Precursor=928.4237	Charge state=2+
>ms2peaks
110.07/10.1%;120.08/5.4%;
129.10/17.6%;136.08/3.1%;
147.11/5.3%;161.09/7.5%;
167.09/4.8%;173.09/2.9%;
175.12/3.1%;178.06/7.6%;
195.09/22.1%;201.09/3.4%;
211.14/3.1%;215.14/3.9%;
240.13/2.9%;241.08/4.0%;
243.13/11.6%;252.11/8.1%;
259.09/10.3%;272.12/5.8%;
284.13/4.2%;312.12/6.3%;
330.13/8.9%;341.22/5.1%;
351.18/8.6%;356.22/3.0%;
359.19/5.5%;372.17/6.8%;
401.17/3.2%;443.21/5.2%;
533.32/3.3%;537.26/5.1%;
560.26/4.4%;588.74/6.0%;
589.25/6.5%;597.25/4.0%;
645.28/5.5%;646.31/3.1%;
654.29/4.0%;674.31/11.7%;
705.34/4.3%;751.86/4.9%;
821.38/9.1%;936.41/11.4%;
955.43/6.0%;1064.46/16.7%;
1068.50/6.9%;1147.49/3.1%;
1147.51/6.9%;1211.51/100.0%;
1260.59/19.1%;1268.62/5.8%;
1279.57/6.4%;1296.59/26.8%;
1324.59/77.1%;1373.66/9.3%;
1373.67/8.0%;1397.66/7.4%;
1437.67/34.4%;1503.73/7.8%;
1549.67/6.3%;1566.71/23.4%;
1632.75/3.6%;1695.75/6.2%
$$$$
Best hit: GHGVWHFDQM(ox)LLEEAA - 99%
Modified residues: oxidation on M10
Error: -1.7 ppm
Bonds covered: 13 of 15
Protein's organism: Brachypodium distachyon
Measured neutral mass: 1854.833 Da
Matched peaks: 110.07: imm(H), 120.08: imm(F), 161.09: y2, 167.09: a2, 173.09: internal EA-CO, 195.09: b2, 201.09: internal EA, 215.14: internal LE-CO, 241.08: internal EE-H2O, 243.13: internal LE, 252.11: b3, 259.09: internal EE, 272.12: y3-H2O, 312.12: internal EEA-H2O, 330.13: internal EEA, 351.18: b4, 356.22: internal LLE, 372.17: internal LEE, 401.17: y4-H2O, 443.21: internal LEEA, 537.26: b5, 597.25: b10-H2O(2+), 654.29: b11-NH3(2+), 674.31: b6, 821.38: b7, 936.41: b8, 1064.46: b9, 1147.51: b10-CH4SO, 1211.51: b10, 1260.59: b11-CH4SO, 1296.59: a11, 1324.59: b11, 1373.67: b12-CH4SO, 1437.67: b12, 1549.67: b13-NH3, 1566.71: b13, 1695.75: b14

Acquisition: Organism: Brachypodium distachyon. Sample conditions: material: leaf; health: healthy; extract: co-immunoprecipitation eluate, in-gel trypsin digest. Digestion was done with trypsin. The mass spectrometer was Q Exactive HF. Processing: isotope clusters collapsed and converted to charge 1; other peaks left as measured.